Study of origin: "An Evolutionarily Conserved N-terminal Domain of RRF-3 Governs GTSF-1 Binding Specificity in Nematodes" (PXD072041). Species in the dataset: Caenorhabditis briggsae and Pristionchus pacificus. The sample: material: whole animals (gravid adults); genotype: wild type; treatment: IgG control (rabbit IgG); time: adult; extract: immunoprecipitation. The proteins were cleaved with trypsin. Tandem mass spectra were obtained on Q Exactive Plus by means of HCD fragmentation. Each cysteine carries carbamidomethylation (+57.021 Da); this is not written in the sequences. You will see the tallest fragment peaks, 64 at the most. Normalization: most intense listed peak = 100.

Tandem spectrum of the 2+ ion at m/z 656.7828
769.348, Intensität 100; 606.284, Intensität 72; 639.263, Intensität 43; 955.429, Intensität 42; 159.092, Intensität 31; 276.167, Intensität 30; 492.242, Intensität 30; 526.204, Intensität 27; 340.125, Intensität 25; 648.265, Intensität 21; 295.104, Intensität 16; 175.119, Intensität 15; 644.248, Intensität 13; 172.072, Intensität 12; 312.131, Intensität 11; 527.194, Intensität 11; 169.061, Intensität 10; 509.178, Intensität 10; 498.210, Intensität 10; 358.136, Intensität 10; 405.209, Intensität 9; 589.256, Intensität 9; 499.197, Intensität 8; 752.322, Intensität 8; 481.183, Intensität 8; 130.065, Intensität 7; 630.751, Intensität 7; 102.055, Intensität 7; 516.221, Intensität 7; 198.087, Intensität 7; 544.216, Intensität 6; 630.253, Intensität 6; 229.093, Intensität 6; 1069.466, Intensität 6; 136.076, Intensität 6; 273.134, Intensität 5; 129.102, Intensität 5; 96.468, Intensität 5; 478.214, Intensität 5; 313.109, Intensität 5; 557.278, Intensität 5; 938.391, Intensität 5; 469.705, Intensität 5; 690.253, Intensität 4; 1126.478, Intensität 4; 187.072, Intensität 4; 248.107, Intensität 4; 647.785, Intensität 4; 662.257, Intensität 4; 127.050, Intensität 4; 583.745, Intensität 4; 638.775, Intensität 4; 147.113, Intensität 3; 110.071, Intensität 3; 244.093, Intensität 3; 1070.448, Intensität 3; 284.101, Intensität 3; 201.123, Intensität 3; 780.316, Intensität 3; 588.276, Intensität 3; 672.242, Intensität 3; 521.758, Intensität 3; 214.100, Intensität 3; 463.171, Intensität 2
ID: EGGNWYNSETR, probability 99%
Mods: none
Molecular formula: C55H77N17O21
Error: +2.3 ppm
Explained intensity: 70%
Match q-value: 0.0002
From protein: Lam-3 (WBGene00109058, A0A2A6BM23)
Location: 281-291
Protein's organism: Pristionchus pacificus
Precursor neutral mass: 1311.551 Da
Explained peaks: 175.119 is y1; 276.167 is y2; 405.209 is y3; 492.242 is y4; 606.284 is y5; 769.348 is y6; 955.429 is y7; 478.214 is y7++; 1069.466 is y8; 187.072 is b2; 244.093 is b3; 358.136 is b4; 544.216 is b5; 588.276 is y5-H2O; 589.256 is y5-NH3; 752.322 is y6-NH3; 469.705 is y7-NH3++; 583.745 is y10-NH3++; 169.061 is b2-H2O; 340.125 is b4-H2O; 526.204 is b5-H2O; 527.194 is b5-NH3; 690.253 is b6-NH3; 102.055 is a1; 516.221 is a5; 648.265 is prec-NH3++; 172.072 is GN internal; 229.093 is GGN internal; 136.076 is Y immonium; 159.092 is W immonium